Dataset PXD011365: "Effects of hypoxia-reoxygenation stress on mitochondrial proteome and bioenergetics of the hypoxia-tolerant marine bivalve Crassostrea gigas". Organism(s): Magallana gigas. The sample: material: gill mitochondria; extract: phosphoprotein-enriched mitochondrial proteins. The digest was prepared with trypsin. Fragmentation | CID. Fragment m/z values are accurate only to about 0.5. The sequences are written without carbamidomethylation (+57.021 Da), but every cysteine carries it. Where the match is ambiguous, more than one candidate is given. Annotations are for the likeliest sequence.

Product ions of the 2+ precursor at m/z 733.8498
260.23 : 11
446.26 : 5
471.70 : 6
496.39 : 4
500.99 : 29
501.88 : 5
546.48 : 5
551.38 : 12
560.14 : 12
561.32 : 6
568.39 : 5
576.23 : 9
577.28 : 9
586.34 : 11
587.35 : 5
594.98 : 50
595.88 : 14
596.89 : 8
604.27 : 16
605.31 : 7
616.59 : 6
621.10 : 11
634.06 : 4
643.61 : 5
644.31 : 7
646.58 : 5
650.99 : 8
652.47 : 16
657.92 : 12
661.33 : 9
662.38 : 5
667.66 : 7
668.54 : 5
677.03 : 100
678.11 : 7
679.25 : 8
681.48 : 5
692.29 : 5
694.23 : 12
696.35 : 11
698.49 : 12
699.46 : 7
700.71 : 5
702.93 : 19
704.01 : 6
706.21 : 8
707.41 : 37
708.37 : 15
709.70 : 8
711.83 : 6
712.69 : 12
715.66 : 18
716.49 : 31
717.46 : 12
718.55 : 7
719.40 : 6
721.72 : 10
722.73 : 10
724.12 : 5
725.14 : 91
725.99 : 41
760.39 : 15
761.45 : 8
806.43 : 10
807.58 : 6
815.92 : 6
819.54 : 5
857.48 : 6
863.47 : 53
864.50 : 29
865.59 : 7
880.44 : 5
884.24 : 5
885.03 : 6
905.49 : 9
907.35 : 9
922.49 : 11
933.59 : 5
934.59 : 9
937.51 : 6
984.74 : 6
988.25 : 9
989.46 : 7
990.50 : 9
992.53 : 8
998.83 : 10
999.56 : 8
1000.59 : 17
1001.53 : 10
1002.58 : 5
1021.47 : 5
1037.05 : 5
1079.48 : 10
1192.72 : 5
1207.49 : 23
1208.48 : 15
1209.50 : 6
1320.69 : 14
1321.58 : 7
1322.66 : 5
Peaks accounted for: 260.23 -> y2, 446.26 -> y4, 707.41 -> y6, 806.43 -> y7, 863.47 -> y8, 1000.59 -> y9, 500.99 -> y9^2, 551.38 -> y10^2, 594.98 -> y11^2, 652.47 -> y12^2, 604.27 -> b5, 661.33 -> b6, 760.39 -> b7, 907.35 -> b8, 1021.47 -> b9, 1207.49 -> b11, 1320.69 -> b12, 586.34 -> b5-H2O, 576.23 -> a5, 725.14 -> parent-H2O^2, 587.35 -> b5-H2O 13C, 605.31 -> b5 13C, 662.38 -> b6 13C, 708.37 -> y6 13C, 761.45 -> b7 13C, 807.58 -> y7 13C, 864.50 -> y8 13C, 1001.53 -> y9 13C, 1208.48 -> b11 13C, 1321.58 -> b12 13C
Best hit: YDSTHGVFNGEIK
Estimated probability: 99%
Formula: C65H95N17O22
Monoisotopic mass: 1465.6838 Da
Order not shown by the fragments: G10-E11